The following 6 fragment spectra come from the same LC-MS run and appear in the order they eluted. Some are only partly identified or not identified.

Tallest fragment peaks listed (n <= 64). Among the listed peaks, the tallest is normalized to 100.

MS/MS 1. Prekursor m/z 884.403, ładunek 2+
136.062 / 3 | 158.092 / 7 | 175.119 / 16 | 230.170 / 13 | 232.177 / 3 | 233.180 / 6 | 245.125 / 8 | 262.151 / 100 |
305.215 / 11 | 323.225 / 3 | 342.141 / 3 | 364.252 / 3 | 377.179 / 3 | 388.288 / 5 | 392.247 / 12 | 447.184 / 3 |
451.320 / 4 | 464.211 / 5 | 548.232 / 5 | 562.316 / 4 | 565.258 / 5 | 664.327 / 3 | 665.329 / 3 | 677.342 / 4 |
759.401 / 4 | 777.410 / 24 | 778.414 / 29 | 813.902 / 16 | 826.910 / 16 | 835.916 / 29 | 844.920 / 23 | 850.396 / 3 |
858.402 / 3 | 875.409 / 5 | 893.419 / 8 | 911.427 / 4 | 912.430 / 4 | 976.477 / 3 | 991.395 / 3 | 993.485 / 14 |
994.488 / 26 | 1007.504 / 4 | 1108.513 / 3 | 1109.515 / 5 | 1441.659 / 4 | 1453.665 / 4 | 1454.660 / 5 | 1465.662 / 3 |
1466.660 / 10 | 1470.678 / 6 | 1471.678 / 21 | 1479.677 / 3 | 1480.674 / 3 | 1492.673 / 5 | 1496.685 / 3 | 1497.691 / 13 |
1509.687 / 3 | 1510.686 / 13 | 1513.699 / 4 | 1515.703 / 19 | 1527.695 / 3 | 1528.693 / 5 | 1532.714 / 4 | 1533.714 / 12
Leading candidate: [+304.2071]-STS[+79.9663]DTDLVTSDSR (more likely than not, 75%); [+304.2071]-ST[+79.9663]SDTDLVTSDSR (less likely, 25%)
The site of the modification is ambiguous.
Ions assigned for the first candidate:
136.062 / 3 "unassigned" | 158.092 / 7 "y1-NH3" | 175.119 / 16 "y1" | 230.170 / 13 "unassigned" | 232.177 / 3 "unassigned" | 233.180 / 6 "unassigned" | 245.125 / 8 "y2-NH3" | 262.151 / 100 "y2" |
305.215 / 11 "cleaved tag" | 323.225 / 3 "unassigned" | 342.141 / 3 "unassigned" | 364.252 / 3 "a1" | 377.179 / 3 "y3" | 388.288 / 5 "unassigned" | 392.247 / 12 "b1" | 447.184 / 3 "y4-NH3" |
451.320 / 4 "unassigned" | 464.211 / 5 "y4" | 548.232 / 5 "y5-NH3" | 562.316 / 4 "b3-H3PO4" | 565.258 / 5 "y5" | 664.327 / 3 "y6" | 665.329 / 3 "unassigned" | 677.342 / 4 "b4-H3PO4" |
759.401 / 4 "y7-H2O" | 777.410 / 24 "y7" | 778.414 / 29 "unassigned" | 813.902 / 16 "unassigned" | 826.910 / 16 "unassigned" | 835.916 / 29 "unassigned" | 844.920 / 23 "unassigned" | 850.396 / 3 "unassigned" |
858.402 / 3 "unassigned" | 875.409 / 5 "unassigned" | 893.419 / 8 "b6-H3PO4" | 911.427 / 4 "unassigned" | 912.430 / 4 "unassigned" | 976.477 / 3 "unassigned" | 991.395 / 3 "b6" | 993.485 / 14 "y9" |
994.488 / 26 "unassigned" | 1007.504 / 4 "unassigned" | 1108.513 / 3 "y10" | 1109.515 / 5 "unassigned" | 1441.659 / 4 "unassigned" | 1453.665 / 4 "unassigned" | 1454.660 / 5 "unassigned" | 1465.662 / 3 "unassigned" |
1466.660 / 10 "unassigned" | 1470.678 / 6 "unassigned" | 1471.678 / 21 "unassigned" | 1479.677 / 3 "unassigned" | 1480.674 / 3 "unassigned" | 1492.673 / 5 "unassigned" | 1496.685 / 3 "unassigned" | 1497.691 / 13 "unassigned" |
1509.687 / 3 "unassigned" | 1510.686 / 13 "unassigned" | 1513.699 / 4 "unassigned" | 1515.703 / 19 "unassigned" | 1527.695 / 3 "unassigned" | 1528.693 / 5 "unassigned" | 1532.714 / 4 "unassigned" | 1533.714 / 12 "unassigned"

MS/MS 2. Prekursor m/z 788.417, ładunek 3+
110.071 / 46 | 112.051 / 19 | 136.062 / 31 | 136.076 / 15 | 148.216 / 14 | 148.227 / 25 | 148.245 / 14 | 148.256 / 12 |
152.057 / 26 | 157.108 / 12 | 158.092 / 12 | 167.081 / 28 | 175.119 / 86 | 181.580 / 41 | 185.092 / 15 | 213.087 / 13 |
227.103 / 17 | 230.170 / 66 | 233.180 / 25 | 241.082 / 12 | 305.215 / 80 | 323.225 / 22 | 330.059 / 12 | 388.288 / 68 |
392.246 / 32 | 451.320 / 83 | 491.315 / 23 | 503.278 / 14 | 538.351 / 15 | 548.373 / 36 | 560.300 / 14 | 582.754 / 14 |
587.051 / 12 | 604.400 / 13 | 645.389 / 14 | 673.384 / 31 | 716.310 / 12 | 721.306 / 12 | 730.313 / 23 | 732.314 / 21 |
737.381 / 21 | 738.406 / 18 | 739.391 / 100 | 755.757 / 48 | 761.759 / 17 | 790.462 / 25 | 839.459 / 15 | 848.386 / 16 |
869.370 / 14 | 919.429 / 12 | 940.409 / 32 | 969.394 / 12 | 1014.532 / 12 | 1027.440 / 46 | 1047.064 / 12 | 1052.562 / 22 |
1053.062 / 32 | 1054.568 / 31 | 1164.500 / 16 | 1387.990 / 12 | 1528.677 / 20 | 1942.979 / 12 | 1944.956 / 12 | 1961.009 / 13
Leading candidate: [+304.2071]-SVLADQGK[+304.2071]SFAT[+79.9663]ASHR (about even, 45%); [+304.2071]-SVLADQGK[+304.2071]S[+79.9663]FATASHR (less likely, 25%); [+304.2071]-SVLADQGK[+304.2071]SFATAS[+79.9663]HR (less likely, 20%)
The site of the modification is ambiguous.
Ions assigned for the first candidate:
110.071 / 46 "H immonium" | 112.051 / 19 "unassigned" | 136.062 / 31 "unassigned" | 136.076 / 15 "unassigned" | 148.216 / 14 "unassigned" | 148.227 / 25 "unassigned" | 148.245 / 14 "unassigned" | 148.256 / 12 "unassigned" |
152.057 / 26 "unassigned" | 157.108 / 12 "y1-H2O" | 158.092 / 12 "y1-NH3" | 167.081 / 28 "unassigned" | 175.119 / 86 "y1" | 181.580 / 41 "unassigned" | 185.092 / 15 "unassigned" | 213.087 / 13 "unassigned" |
227.103 / 17 "unassigned" | 230.170 / 66 "unassigned" | 233.180 / 25 "unassigned" | 241.082 / 12 "unassigned" | 305.215 / 80 "cleaved tag" | 323.225 / 22 "unassigned" | 330.059 / 12 "unassigned" | 388.288 / 68 "unassigned" |
392.246 / 32 "b1" | 451.320 / 83 "unassigned" | 491.315 / 23 "b2" | 503.278 / 14 "unassigned" | 538.351 / 15 "unassigned" | 548.373 / 36 "unassigned" | 560.300 / 14 "unassigned" | 582.754 / 14 "unassigned" |
587.051 / 12 "unassigned" | 604.400 / 13 "b3" | 645.389 / 14 "unassigned" | 673.384 / 31 "unassigned" | 716.310 / 12 "unassigned" | 721.306 / 12 "unassigned" | 730.313 / 23 "unassigned" | 732.314 / 21 "unassigned" |
737.381 / 21 "unassigned" | 738.406 / 18 "y11-H3PO4++" | 739.391 / 100 "unassigned" | 755.757 / 48 "precursor-H3PO4+++" | 761.759 / 17 "unassigned" | 790.462 / 25 "b5" | 839.459 / 15 "unassigned" | 848.386 / 16 "unassigned" |
869.370 / 14 "y7" | 919.429 / 12 "unassigned" | 940.409 / 32 "unassigned" | 969.394 / 12 "unassigned" | 1014.532 / 12 "unassigned" | 1027.440 / 46 "unassigned" | 1047.064 / 12 "unassigned" | 1052.562 / 22 "unassigned" |
1053.062 / 32 "unassigned" | 1054.568 / 31 "unassigned" | 1164.500 / 16 "unassigned" | 1387.990 / 12 "unassigned" | 1528.677 / 20 "unassigned" | 1942.979 / 12 "unassigned" | 1944.956 / 12 "unassigned" | 1961.009 / 13 "unassigned"

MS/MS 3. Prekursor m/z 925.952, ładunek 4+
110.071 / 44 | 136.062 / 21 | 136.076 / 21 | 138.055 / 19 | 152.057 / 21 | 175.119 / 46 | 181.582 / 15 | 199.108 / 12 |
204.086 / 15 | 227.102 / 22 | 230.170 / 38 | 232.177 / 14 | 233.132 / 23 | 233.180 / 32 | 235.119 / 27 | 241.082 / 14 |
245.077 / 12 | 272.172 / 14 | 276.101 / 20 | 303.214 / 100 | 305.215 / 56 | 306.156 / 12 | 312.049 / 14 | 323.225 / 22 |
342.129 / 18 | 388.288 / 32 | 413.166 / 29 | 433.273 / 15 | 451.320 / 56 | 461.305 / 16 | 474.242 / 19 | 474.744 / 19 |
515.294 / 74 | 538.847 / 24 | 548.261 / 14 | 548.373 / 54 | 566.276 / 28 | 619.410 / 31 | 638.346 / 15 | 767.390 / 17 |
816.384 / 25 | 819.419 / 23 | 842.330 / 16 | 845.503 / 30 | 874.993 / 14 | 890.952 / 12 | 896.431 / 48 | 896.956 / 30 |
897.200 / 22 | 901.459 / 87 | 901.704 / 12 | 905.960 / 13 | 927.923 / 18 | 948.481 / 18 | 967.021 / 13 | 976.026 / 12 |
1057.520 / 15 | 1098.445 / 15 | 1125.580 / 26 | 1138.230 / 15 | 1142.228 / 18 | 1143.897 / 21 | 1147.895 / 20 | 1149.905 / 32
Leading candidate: [+304.2071]-QGS[+79.9663]AESYTSRPSDSDVSLEEDREALRK[+304.2071] (about even, 40%); [+304.2071]-QGSAESY[+79.9663]TSRPSDSDVSLEEDREALRK[+304.2071] (less likely, 10%); [+304.2071]-QGSAES[+79.9663]YTSRPSDSDVSLEEDREALRK[+304.2071] (less likely, 5%); anything else (about even, 45%)
The site of the modification is ambiguous.
Ions assigned for the first candidate:
110.071 / 44 "unassigned" | 136.062 / 21 "unassigned" | 136.076 / 21 "Y immonium" | 138.055 / 19 "unassigned" | 152.057 / 21 "unassigned" | 175.119 / 46 "unassigned" | 181.582 / 15 "unassigned" | 199.108 / 12 "unassigned" |
204.086 / 15 "unassigned" | 227.102 / 22 "unassigned" | 230.170 / 38 "unassigned" | 232.177 / 14 "unassigned" | 233.132 / 23 "unassigned" | 233.180 / 32 "unassigned" | 235.119 / 27 "unassigned" | 241.082 / 14 "unassigned" |
245.077 / 12 "unassigned" | 272.172 / 14 "unassigned" | 276.101 / 20 "unassigned" | 303.214 / 100 "unassigned" | 305.215 / 56 "cleaved tag" | 306.156 / 12 "unassigned" | 312.049 / 14 "unassigned" | 323.225 / 22 "unassigned" |
342.129 / 18 "unassigned" | 388.288 / 32 "unassigned" | 413.166 / 29 "unassigned" | 433.273 / 15 "b1" | 451.320 / 56 "y1" | 461.305 / 16 "unassigned" | 474.242 / 19 "unassigned" | 474.744 / 19 "unassigned" |
515.294 / 74 "unassigned" | 538.847 / 24 "y6++" | 548.261 / 14 "unassigned" | 548.373 / 54 "unassigned" | 566.276 / 28 "unassigned" | 619.410 / 31 "unassigned" | 638.346 / 15 "unassigned" | 767.390 / 17 "unassigned" |
816.384 / 25 "unassigned" | 819.419 / 23 "unassigned" | 842.330 / 16 "unassigned" | 845.503 / 30 "unassigned" | 874.993 / 14 "y12++" | 890.952 / 12 "unassigned" | 896.431 / 48 "unassigned" | 896.956 / 30 "unassigned" |
897.200 / 22 "unassigned" | 901.459 / 87 "precursor-H3PO4++++" | 901.704 / 12 "precursor-H3PO4++++ isotope" | 905.960 / 13 "unassigned" | 927.923 / 18 "b15-H3PO4++" | 948.481 / 18 "unassigned" | 967.021 / 13 "y14-H2O++" | 976.026 / 12 "y14++" |
1057.520 / 15 "unassigned" | 1098.445 / 15 "unassigned" | 1125.580 / 26 "y17++" | 1138.230 / 15 "unassigned" | 1142.228 / 18 "unassigned" | 1143.897 / 21 "unassigned" | 1147.895 / 20 "unassigned" | 1149.905 / 32 "unassigned"

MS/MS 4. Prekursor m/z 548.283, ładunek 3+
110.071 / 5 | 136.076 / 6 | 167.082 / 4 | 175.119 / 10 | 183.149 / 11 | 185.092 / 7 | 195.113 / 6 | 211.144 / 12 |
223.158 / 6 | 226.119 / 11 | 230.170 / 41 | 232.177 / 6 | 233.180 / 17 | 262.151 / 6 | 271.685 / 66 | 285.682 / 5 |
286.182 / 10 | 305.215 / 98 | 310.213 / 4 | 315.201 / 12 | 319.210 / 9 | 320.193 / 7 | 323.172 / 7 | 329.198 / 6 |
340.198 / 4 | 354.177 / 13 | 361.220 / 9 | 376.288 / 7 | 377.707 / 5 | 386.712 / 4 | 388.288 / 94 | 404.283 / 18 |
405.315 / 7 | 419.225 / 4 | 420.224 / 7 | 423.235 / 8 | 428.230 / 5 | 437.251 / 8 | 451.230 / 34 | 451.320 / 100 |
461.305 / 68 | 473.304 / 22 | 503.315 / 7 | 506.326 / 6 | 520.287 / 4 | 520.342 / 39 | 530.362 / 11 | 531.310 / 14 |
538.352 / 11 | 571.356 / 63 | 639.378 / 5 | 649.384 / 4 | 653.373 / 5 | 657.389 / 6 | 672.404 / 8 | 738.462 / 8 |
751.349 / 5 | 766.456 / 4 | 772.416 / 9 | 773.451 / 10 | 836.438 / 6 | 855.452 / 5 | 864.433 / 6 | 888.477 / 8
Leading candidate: [+304.2071]-VS[+79.9663]PSDTTPLVSR (almost certain, 98%)
Theoretical neutral mass: 1641.8300 Da | Intensity explained: 28% | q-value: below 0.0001 | Order not shown by the fragments: S2-S4, P8-L9
Ions assigned:
110.071 / 5 "unassigned" | 136.076 / 6 "unassigned" | 167.082 / 4 "unassigned" | 175.119 / 10 "y1" | 183.149 / 11 "unassigned" | 185.092 / 7 "unassigned" | 195.113 / 6 "unassigned" | 211.144 / 12 "unassigned" |
223.158 / 6 "unassigned" | 226.119 / 11 "unassigned" | 230.170 / 41 "unassigned" | 232.177 / 6 "unassigned" | 233.180 / 17 "unassigned" | 262.151 / 6 "y2" | 271.685 / 66 "unassigned" | 285.682 / 5 "unassigned" |
286.182 / 10 "y5++" | 305.215 / 98 "cleaved tag" | 310.213 / 4 "unassigned" | 315.201 / 12 "unassigned" | 319.210 / 9 "unassigned" | 320.193 / 7 "unassigned" | 323.172 / 7 "unassigned" | 329.198 / 6 "unassigned" |
340.198 / 4 "unassigned" | 354.177 / 13 "unassigned" | 361.220 / 9 "y3" | 376.288 / 7 "a1" | 377.707 / 5 "unassigned" | 386.712 / 4 "unassigned" | 388.288 / 94 "unassigned" | 404.283 / 18 "b1" |
405.315 / 7 "unassigned" | 419.225 / 4 "unassigned" | 420.224 / 7 "unassigned" | 423.235 / 8 "unassigned" | 428.230 / 5 "unassigned" | 437.251 / 8 "unassigned" | 451.230 / 34 "unassigned" | 451.320 / 100 "unassigned" |
461.305 / 68 "unassigned" | 473.304 / 22 "b2-H3PO4" | 503.315 / 7 "unassigned" | 506.326 / 6 "unassigned" | 520.287 / 4 "unassigned" | 520.342 / 39 "unassigned" | 530.362 / 11 "unassigned" | 531.310 / 14 "unassigned" |
538.352 / 11 "unassigned" | 571.356 / 63 "y5" | 639.378 / 5 "unassigned" | 649.384 / 4 "unassigned" | 653.373 / 5 "unassigned" | 657.389 / 6 "b4-H3PO4" | 672.404 / 8 "y6" | 738.462 / 8 "unassigned" |
751.349 / 5 "unassigned" | 766.456 / 4 "unassigned" | 772.416 / 9 "b5-H3PO4" | 773.451 / 10 "y7" | 836.438 / 6 "unassigned" | 855.452 / 5 "unassigned" | 864.433 / 6 "unassigned" | 888.477 / 8 "y8"

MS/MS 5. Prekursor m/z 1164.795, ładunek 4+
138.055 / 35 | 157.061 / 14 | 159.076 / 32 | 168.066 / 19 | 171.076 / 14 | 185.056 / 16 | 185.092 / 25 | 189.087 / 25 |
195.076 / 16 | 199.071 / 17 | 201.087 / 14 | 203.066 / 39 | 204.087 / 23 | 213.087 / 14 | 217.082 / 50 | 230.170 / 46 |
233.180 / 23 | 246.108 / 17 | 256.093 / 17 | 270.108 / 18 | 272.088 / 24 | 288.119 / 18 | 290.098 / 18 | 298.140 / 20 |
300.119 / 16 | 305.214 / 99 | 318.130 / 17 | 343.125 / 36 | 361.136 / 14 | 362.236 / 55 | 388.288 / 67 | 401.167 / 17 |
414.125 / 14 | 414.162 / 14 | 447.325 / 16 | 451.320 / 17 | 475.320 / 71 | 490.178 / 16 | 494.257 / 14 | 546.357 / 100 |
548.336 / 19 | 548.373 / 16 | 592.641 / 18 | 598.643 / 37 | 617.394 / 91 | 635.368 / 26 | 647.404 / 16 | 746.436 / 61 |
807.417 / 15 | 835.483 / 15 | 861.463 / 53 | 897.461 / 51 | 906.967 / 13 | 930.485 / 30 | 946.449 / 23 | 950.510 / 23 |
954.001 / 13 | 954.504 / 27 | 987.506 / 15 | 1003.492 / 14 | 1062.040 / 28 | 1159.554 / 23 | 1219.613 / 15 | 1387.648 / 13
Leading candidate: [+304.2071]-GLAAEDS[+79.9663]GGDSK[+304.2071]DLSEVSETTESTDVK[+304.2071]DSSEASDSAS (highly likely, 90%)
Theoretical neutral mass: 4655.1440 Da | Intensity explained: 67% | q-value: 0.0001 | Order not shown by the fragments: S7-D13, L14-V26, K27-S37
Ions assigned:
138.055 / 35 "unassigned" | 157.061 / 14 "unassigned" | 159.076 / 32 "y2-H2O" | 168.066 / 19 "unassigned" | 171.076 / 14 "ST-H2O internal" | 185.056 / 16 "DS-H2O internal" | 185.092 / 25 "unassigned" | 189.087 / 25 "ST internal" |
195.076 / 16 "unassigned" | 199.071 / 17 "SE-H2O internal" | 201.087 / 14 "AE internal" | 203.066 / 39 "DS internal" | 204.087 / 23 "unassigned" | 213.087 / 14 "unassigned" | 217.082 / 50 "SE internal" | 230.170 / 46 "unassigned" |
233.180 / 23 "unassigned" | 246.108 / 17 "y3-H2O" | 256.093 / 17 "unassigned" | 270.108 / 18 "SEA-H2O internal" | 272.088 / 24 "DSS-H2O internal" | 288.119 / 18 "SEA internal" | 290.098 / 18 "DSS internal" | 298.140 / 20 "unassigned" |
300.119 / 16 "SET-H2O internal" | 305.214 / 99 "cleaved tag" | 318.130 / 17 "SET internal" | 343.125 / 36 "unassigned" | 361.136 / 14 "y4-H2O" | 362.236 / 55 "b1" | 388.288 / 67 "unassigned" | 401.167 / 17 "unassigned" |
414.125 / 14 "unassigned" | 414.162 / 14 "unassigned" | 447.325 / 16 "a2" | 451.320 / 17 "unassigned" | 475.320 / 71 "b2" | 490.178 / 16 "unassigned" | 494.257 / 14 "unassigned" | 546.357 / 100 "b3" |
548.336 / 19 "K[+304.2071]D internal" | 548.373 / 16 "unassigned" | 592.641 / 18 "unassigned" | 598.643 / 37 "unassigned" | 617.394 / 91 "b4" | 635.368 / 26 "DSK[+304.2071] internal" | 647.404 / 16 "DVK[+304.2071] internal" | 746.436 / 61 "b5" |
807.417 / 15 "unassigned" | 835.483 / 15 "unassigned" | 861.463 / 53 "b6" | 897.461 / 51 "b13-H3PO4++" | 906.967 / 13 "unassigned" | 930.485 / 30 "b7-H3PO4" | 946.449 / 23 "b13++" | 950.510 / 23 "unassigned" |
954.001 / 13 "b14-H3PO4++" | 954.504 / 27 "b14-H3PO4++ isotope" | 987.506 / 15 "b8-H3PO4" | 1003.492 / 14 "unassigned" | 1062.040 / 28 "b16-H3PO4++" | 1159.554 / 23 "b10-H3PO4" | 1219.613 / 15 "b19-H3PO4++" | 1387.648 / 13 "y11"

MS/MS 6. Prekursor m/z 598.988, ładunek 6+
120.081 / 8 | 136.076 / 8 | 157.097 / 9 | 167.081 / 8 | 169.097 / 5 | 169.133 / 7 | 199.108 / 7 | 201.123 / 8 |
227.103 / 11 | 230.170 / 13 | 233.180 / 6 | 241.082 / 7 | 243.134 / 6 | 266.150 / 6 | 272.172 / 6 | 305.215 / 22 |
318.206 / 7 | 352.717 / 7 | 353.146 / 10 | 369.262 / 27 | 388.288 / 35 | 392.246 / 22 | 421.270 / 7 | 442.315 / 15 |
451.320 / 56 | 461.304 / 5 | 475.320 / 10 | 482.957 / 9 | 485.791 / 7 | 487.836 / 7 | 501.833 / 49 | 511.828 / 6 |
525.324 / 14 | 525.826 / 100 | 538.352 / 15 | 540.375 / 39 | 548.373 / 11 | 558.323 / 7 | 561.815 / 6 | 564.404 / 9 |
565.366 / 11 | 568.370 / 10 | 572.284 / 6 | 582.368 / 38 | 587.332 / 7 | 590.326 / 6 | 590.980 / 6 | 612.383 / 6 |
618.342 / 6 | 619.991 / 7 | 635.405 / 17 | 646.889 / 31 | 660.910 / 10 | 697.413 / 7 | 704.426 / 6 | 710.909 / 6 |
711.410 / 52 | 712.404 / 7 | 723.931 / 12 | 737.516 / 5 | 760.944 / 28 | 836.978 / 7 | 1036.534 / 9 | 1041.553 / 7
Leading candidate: [+304.2071]-SPEK[+304.2071]IEEVLSPEGS[+79.9663]PSK[+304.2071]S[+79.9663]PSK[+304.2071] (about even, 55%); [+304.2071]-SPEK[+304.2071]IEEVLS[+79.9663]PEGSPSK[+304.2071]S[+79.9663]PSK[+304.2071] (about even, 40%)
The site of the modification is ambiguous.
Ions assigned for the first candidate:
120.081 / 8 "unassigned" | 136.076 / 8 "unassigned" | 157.097 / 9 "unassigned" | 167.081 / 8 "unassigned" | 169.097 / 5 "unassigned" | 169.133 / 7 "unassigned" | 199.108 / 7 "PE-CO internal" | 201.123 / 8 "LS internal" |
227.103 / 11 "PE internal" | 230.170 / 13 "unassigned" | 233.180 / 6 "unassigned" | 241.082 / 7 "unassigned" | 243.134 / 6 "IE internal" | 266.150 / 6 "unassigned" | 272.172 / 6 "unassigned" | 305.215 / 22 "cleaved tag" |
318.206 / 7 "y3++" | 352.717 / 7 "y4-H3PO4++" | 353.146 / 10 "unassigned" | 369.262 / 27 "unassigned" | 388.288 / 35 "unassigned" | 392.246 / 22 "b1" | 421.270 / 7 "unassigned" | 442.315 / 15 "unassigned" |
451.320 / 56 "y1" | 461.304 / 5 "a2" | 475.320 / 10 "unassigned" | 482.957 / 9 "unassigned" | 485.791 / 7 "unassigned" | 487.836 / 7 "unassigned" | 501.833 / 49 "unassigned" | 511.828 / 6 "unassigned" |
525.324 / 14 "unassigned" | 525.826 / 100 "b4++" | 538.352 / 15 "y2" | 540.375 / 39 "unassigned" | 548.373 / 11 "unassigned" | 558.323 / 7 "unassigned" | 561.815 / 6 "unassigned" | 564.404 / 9 "unassigned" |
565.366 / 11 "unassigned" | 568.370 / 10 "unassigned" | 572.284 / 6 "unassigned" | 582.368 / 38 "b5++" | 587.332 / 7 "unassigned" | 590.326 / 6 "unassigned" | 590.980 / 6 "unassigned" | 612.383 / 6 "y6-H3PO4++" |
618.342 / 6 "b3" | 619.991 / 7 "unassigned" | 635.405 / 17 "y3" | 646.889 / 31 "b6++" | 660.910 / 10 "y7-H3PO4++" | 697.413 / 7 "unassigned" | 704.426 / 6 "y4-H3PO4" | 710.909 / 6 "unassigned" |
711.410 / 52 "b7++" | 712.404 / 7 "unassigned" | 723.931 / 12 "unassigned" | 737.516 / 5 "unassigned" | 760.944 / 28 "b8++" | 836.978 / 7 "unassigned" | 1036.534 / 9 "unassigned" | 1041.553 / 7 "unassigned"

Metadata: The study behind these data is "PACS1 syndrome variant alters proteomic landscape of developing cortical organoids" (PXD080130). The biological material was derived from Homo sapiens. Proteolytic enzyme: trypsin. Measured on Orbitrap Fusion Lumos (HCD).